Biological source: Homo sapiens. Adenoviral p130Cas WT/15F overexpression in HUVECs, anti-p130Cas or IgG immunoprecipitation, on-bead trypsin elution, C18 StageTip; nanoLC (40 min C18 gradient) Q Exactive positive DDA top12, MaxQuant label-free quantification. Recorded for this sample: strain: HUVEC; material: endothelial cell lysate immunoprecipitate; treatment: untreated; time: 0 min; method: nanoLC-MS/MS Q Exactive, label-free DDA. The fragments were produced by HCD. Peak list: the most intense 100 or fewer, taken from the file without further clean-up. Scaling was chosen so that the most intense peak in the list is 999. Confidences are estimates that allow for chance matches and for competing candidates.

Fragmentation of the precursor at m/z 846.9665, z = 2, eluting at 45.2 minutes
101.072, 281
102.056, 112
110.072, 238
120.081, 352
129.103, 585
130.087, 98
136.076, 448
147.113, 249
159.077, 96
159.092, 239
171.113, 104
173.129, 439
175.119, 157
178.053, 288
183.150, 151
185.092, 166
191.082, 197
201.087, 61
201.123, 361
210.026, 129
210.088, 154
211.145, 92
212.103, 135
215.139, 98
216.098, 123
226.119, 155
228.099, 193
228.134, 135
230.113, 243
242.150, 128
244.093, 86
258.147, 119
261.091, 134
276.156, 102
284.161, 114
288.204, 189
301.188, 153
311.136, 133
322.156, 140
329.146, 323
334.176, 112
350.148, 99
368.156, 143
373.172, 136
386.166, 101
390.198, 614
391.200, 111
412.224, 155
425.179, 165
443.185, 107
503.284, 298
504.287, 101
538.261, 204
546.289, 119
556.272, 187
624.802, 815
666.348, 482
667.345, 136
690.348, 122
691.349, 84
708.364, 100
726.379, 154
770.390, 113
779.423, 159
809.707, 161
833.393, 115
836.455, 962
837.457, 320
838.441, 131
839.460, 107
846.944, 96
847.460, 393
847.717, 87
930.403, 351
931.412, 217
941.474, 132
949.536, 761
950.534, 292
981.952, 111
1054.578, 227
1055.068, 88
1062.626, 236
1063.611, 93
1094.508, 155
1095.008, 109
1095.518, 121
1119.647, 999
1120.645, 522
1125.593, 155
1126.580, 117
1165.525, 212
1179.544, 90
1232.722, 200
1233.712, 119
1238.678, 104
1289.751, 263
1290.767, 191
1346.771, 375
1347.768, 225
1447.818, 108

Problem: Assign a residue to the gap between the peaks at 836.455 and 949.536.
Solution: Gap of 113.081 observed, consistent with residue mass 113.084 for leucine or isoleucine (L/I).

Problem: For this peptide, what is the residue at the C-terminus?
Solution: K, that is, lysine.

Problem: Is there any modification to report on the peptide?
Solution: No, none.

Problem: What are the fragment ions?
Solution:
147.11: y1
276.16: y2
390.20: y3
503.28: y4
666.35: y5
779.42: y6
836.46: y7
949.54: y8
1062.63: y9
1119.65: y10
1232.72: y11
1289.75: y12
1346.77: y13
1447.82: y14
129.10: y1-H2O
130.09: y1-NH3
258.15: y2-H2O
373.17: y3-NH3
228.10: b3-H2O
329.15: b4-H2O
386.17: b5-H2O
443.19: b6-H2O
556.27: b7-H2O
726.38: b9-H2O
839.46: b10-H2O
838.44: prec-NH3++
159.08: internal TG
171.11: internal GL
216.10: internal TGG
228.13: internal IN
244.09: internal NE
334.18: internal GLY
391.20: internal YIN
102.06: imm E
136.08: imm Y
504.29: y4 isotope
667.35: y5 isotope
837.46: y7 isotope
950.53: y8 isotope
1120.65: y10 isotope
1347.77: y13 isotope

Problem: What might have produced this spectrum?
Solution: GSTTGGLGLLGLYINEK
Reliability: very high

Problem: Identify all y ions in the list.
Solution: y1, y2, y3, y4, y5, y6, y7, y8, y9, y10, y11, y12, y13 and y14.